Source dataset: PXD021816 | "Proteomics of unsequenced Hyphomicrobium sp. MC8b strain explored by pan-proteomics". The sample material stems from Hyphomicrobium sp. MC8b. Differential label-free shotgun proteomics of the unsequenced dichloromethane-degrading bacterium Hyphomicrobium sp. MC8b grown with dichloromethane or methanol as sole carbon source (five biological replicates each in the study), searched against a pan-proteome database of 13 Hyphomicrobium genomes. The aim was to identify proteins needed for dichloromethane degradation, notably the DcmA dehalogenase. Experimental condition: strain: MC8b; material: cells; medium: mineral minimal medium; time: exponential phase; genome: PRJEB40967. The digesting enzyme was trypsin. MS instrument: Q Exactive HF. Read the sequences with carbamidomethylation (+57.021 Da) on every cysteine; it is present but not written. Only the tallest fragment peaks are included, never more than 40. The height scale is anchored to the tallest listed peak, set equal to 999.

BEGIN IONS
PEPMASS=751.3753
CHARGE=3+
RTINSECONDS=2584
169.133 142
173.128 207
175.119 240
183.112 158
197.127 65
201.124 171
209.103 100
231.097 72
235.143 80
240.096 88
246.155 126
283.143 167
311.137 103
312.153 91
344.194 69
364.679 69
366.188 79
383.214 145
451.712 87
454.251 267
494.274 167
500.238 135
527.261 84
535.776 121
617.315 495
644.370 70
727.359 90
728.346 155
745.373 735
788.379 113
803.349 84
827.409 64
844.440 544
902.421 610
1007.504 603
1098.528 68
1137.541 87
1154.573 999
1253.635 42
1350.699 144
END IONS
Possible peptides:
1) VTEQSKDNPVFYVQYAHAR | high, 99%
PTMs: none | Explained intensity: 89% | Precursor neutral mass: 2251.104 Da | Order not shown by the fragments: V1-T2, E3-D7
Peak labels: y1 175.119, y2 246.155, y3 383.214, y4 454.251, y5 617.315, y6 745.373, y7 844.440, y8 1007.504, y9 1154.573, y10 1253.635, y11 1350.699, b2 201.124, b7 788.379, b8 902.421, b8++ 451.712, b9++ 500.238, y3-NH3 366.188, y6-NH3 728.346, y6-NH3++ 364.679, y7-NH3 827.409, y9-NH3 1137.541, b2-H2O 183.112, b3-H2O 312.153, a2 173.128, int PV-CO 169.133, int PV 197.127, int AH 209.103, int TE 231.097, int FY-CO 283.143, int FY 311.137, int QSK 344.194